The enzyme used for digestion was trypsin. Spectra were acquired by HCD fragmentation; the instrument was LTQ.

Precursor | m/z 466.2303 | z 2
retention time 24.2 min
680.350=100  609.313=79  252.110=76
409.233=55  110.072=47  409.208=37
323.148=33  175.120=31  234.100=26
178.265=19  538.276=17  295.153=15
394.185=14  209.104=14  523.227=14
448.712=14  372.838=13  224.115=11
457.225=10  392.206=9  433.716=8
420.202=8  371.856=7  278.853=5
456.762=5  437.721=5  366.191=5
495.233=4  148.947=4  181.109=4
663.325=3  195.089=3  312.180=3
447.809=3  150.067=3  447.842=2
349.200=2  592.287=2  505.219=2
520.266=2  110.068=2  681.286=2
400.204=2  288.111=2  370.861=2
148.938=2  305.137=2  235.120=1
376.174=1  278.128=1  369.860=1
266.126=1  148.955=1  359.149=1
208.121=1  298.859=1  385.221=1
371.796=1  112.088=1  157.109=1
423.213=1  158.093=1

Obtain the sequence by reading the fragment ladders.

For precursor m/z 466.2303 and charge 2+: neutral mass 930.446 Da.

Beginning at water plus a proton (19.018), read the y ions from the C-terminus:
y1 175.120: +156.102 = R
y2 312.180: +137.060 = H
y3 409.233: +97.053 = P
y4 538.276: +129.043 = maybe E
y5 609.313: +71.037 = A
y6 680.350: +71.037 = A
Gap between the last y ion and the whole peptide (MH+): 251.10 = a gap that may be H + N (this step gives no order)

b series (read from the N-terminus; start 1.007, a proton):
b ion 252.110: +251.103 = a gap that may be H + N (this step gives no order)
b ion 323.148: +71.038 = A
b ion 394.185: +71.037 = A
b ion 523.227: +129.042 = maybe E
Between the last b ion and the whole peptide (MH+ - H2O): 390.22 = a gap, not read here

From these steps alone: [gap 251.103]AA[gap 129.042]PHR.

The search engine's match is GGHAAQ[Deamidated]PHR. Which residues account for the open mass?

Gap 251.103 -> GGH (251.102)
Gap 129.042 -> Q[Deamidated] (129.043)
The peptide's calculated mass is 930.442 Da.

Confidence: very strong
Annotated peaks: 110.072 imm H; 112.088 imm R-NH3; 157.109 y1-H2O+; 158.093 y1-NH3+; 175.120 y1+; 181.109 int(HA-CO); 195.089 int(GH); 209.104 int(HA); 224.115 a3+; 234.100 b3-H2O+; 235.120 int(PH); 252.110 b3+; 266.126 int(GHA); 295.153 y2-NH3+; 305.137 b4-H2O+; 312.180 y2+; 323.148 b4+; 366.191 a5+; 376.174 b5-H2O+; 392.206 y3-NH3+; 394.185 b5+; 409.208 y7++; 409.233 y3+; 437.721 y8++; 457.225 prec-H2O++; 495.233 a6+; 505.219 b6-H2O+; 520.266 y4-H2O+; 523.227 b6+; 538.276 y4+; 592.287 y5-NH3+; 609.313 y5+; 663.325 y6-NH3+; 680.350 y6+